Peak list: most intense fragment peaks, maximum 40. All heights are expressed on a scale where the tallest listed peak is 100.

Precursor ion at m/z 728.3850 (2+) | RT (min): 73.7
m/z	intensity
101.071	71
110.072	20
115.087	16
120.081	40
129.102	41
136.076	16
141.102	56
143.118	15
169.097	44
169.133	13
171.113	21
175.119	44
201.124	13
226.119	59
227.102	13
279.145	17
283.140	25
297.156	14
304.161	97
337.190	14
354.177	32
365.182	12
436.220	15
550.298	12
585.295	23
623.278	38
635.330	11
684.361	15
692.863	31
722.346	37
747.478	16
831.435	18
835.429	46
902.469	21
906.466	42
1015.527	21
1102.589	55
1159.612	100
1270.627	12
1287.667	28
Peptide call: APQGPVALVFGDER [99%]
Elemental formula: C65H102N18O20 | Theoretical neutral mass: 1454.7518 Da | Precursor error: +2.5 ppm | Share of listed intensity explained: 76% | Bonds covered: 10 of 13 | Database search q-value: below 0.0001 | Protein: RNA methyltransferase, TrmH family (MXAN_2416, Q1D9N7) | Residues: 103-116 | Taxon: Myxococcus xanthus | Precursor neutral mass: 1454.755 Da | Residues whose order the peaks leave open: P5-V6, F10-D12
Explained peaks: 175.119 -> y(1) | 304.161 -> y(2) | 623.278 -> y(5) | 722.346 -> y(6) | 835.429 -> y(7) | 906.466 -> y(8) | 1102.589 -> y(10) | 1159.612 -> y(11) | 1287.667 -> y(12) | 692.863 -> y(13)^2 | 169.097 -> b(2) | 297.156 -> b(3) | 354.177 -> b(4) | 550.298 -> b(6) | 635.330 -> y(12)-H2O^2 | 279.145 -> b(3)-H2O | 141.102 -> a(2) | 143.118 -> VA-CO internal | 171.113 -> VA internal | 226.119 -> PQ internal | 283.140 -> PQG internal | 101.071 -> imm Q | 120.081 -> imm F

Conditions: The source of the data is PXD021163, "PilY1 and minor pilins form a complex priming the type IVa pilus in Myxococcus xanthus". The origin of the sample is Myxococcus xanthus DK 1622. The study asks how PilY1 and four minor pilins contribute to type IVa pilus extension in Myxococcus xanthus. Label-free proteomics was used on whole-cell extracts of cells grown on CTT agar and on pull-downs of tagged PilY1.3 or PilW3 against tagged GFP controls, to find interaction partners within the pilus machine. Sample conditions: strain: DK1622 derivative. Cleaved with trypsin. Tandem mass spectra were obtained on Q Exactive.